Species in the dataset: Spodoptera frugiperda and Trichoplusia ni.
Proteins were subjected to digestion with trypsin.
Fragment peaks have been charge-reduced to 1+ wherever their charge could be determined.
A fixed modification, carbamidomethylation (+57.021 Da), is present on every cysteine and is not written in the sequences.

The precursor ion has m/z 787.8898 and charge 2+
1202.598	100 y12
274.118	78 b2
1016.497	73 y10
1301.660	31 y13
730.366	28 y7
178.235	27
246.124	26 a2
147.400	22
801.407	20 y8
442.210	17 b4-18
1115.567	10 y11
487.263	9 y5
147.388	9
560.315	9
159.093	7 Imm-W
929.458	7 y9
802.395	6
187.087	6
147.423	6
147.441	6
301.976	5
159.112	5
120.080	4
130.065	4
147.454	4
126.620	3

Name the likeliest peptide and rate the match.
SWVSVSQAGWSGPAR
Estimated confidence: 99%

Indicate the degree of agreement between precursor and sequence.
Calculated m/z: 787.8891; error: +0.8 ppm.